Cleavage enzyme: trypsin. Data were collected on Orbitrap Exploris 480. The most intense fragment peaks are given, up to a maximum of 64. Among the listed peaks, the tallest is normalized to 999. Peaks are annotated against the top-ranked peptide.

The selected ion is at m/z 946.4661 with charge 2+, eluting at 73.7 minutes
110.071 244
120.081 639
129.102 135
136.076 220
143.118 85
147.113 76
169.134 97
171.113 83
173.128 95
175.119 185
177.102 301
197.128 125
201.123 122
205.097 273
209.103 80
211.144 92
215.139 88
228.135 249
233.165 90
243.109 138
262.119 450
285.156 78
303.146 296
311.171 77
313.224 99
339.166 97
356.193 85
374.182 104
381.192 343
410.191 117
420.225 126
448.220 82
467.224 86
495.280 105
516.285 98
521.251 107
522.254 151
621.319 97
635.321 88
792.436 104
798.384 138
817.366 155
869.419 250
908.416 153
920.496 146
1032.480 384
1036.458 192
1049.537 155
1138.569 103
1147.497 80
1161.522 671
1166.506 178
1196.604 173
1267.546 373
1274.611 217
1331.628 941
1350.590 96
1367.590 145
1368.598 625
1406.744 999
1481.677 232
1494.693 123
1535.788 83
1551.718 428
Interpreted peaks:
1331.63	y11
1161.52	y9
1551.72	y13
1032.48	y8
869.42	y7
228.14	b3
136.08	immonium Y
1274.61	y10
175.12	y1
798.38	y6
1494.69	y12
635.32	y5
143.12	a2
171.11	b2
285.16	int GGLG
Candidate peptides:
1) IGGLGYGIEYAYSIMER: 0.99
Modified residues: none; Precursor mass error: -0.5 ppm; Precursor neutral mass: 1890.918 Da